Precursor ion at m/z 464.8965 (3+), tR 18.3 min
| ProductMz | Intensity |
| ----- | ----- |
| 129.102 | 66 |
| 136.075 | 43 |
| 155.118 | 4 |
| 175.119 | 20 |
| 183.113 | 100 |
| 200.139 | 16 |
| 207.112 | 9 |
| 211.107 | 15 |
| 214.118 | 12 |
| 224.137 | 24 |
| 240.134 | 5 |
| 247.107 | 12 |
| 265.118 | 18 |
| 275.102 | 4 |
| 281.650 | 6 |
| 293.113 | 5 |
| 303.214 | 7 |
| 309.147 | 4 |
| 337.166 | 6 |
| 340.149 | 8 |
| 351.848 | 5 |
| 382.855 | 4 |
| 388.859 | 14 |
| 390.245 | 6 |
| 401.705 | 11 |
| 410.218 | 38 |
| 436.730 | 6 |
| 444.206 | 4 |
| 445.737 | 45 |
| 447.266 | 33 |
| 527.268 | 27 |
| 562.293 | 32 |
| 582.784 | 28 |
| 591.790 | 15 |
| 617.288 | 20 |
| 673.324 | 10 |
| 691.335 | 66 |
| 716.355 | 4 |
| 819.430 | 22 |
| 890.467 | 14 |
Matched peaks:
mz,ion
175.119,y1 +R
303.214,y2 +K
390.245,y3 +S
447.266,y4 +G
224.137,y4++
562.293,y5 +D
281.650,y5++
691.335,y6 +E
819.430,y7 +K
410.218,y7++
890.467,y8 +A
445.737,y8++
527.268,y9++ +Y
351.848,y9+++
591.790,y10++ +E
211.107,b2 +[-17.0265]-QV
340.149,b3 +E
673.324,y6-H2O
337.166,y6-H2O++
401.705,y7-NH3++
436.730,y8-H2O++
582.784,y10-H2O++
183.113,a2
200.139,internal AK
265.118,internal EY-CO
275.102,internal EY-H2O
293.113,internal EY
444.206,internal AKED
136.075,imm(Y)
Best match: [-17.0265]-QVEYAKEDGSKR [99%]
Modified residues: cyclisation to pyroglutamate on the N-terminus
Theoretical neutral mass: 1391.6681 Da
Precursor error: -0.3 ppm
From protein: Spindlin-1 (SPIN1, Q9Y657)
Precursor neutral mass: 1391.668 Da
Stretches of unproven order: Q1-V2

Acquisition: Organism of origin: Homo sapiens. The sample: clinical group: histologically normal; time: fetal; material: testis; extract: basic reversed-phase peptide fractionation; method: basic reversed-phase fractionation, LTQ Orbitrap Elite; fraction: 03. The sample was digested using trypsin. Fragment ions were generated by HCD.